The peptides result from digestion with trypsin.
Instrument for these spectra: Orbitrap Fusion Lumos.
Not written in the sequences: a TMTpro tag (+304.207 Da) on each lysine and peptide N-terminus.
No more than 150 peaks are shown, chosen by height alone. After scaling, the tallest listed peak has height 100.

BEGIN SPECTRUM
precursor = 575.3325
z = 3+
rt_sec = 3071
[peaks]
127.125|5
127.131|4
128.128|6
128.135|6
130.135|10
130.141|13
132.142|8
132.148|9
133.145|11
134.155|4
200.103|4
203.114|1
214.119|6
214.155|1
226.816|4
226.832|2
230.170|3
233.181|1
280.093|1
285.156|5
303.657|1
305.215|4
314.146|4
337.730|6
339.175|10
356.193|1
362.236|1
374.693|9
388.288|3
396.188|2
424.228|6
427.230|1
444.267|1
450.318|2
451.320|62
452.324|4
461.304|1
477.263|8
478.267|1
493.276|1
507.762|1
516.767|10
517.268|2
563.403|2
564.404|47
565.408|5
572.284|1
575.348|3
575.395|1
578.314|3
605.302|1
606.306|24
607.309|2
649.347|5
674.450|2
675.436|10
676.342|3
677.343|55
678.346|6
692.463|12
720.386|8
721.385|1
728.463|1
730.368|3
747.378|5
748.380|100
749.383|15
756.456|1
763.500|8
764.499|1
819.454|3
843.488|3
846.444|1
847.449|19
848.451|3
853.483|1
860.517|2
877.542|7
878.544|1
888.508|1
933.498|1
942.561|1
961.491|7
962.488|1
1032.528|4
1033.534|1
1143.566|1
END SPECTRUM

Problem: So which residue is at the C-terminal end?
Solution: Lysine, symbol K.

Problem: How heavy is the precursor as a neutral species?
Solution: It is 1722.976 Da, since (m/z − 1.00728) × 3 gives that value.

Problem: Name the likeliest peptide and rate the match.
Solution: GDEAAVNAQLK, almost certain

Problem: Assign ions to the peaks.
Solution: 451.320 = y1+ | 564.404 = y2+ | 692.463 = y3+ | 763.500 = y4+ | 877.542 = y5+ | 362.236 = b1+ | 477.263 = b2+ | 606.306 = b3+ | 677.343 = b4+ | 748.380 = b5+ | 847.449 = b6+ | 961.491 = b7+ | 1032.528 = b8+ | 674.450 = y3-H2O+ | 675.436 = y3-NH3+ | 860.517 = y5-NH3+ | 730.368 = b5-H2O+ | 1143.566 = b9-NH3+ | 578.314 = a3+ | 649.347 = a4+ | 720.386 = a5+ | 819.454 = a6+ | 933.498 = a7+ | 200.103 = int AQ | 214.119 = int VN | 285.156 = int AVN | 314.146 = int NAQ | 356.193 = int AAVN | 427.230 = int NAQL | 305.215 = whole tag | 127.125 = tag reporter | 127.131 = tag reporter | 128.128 = tag reporter | 128.135 = tag reporter | 130.135 = tag reporter | 130.141 = tag reporter | 132.142 = tag reporter | 132.148 = tag reporter | 133.145 = tag reporter | 134.155 = tag reporter | 452.324 = y1+ iso1 | 478.267 = b2+ iso1 | 565.408 = y2+ iso1 | 607.309 = b3+ iso1 | 678.346 = b4+ iso1 | 721.385 = a5+ iso1 | 749.383 = b5+ iso1 | 764.499 = y4+ iso1 | 848.451 = b6+ iso1 | 878.544 = y5+ iso1 | 962.488 = b7+ iso1 | 1033.534 = b8+ iso1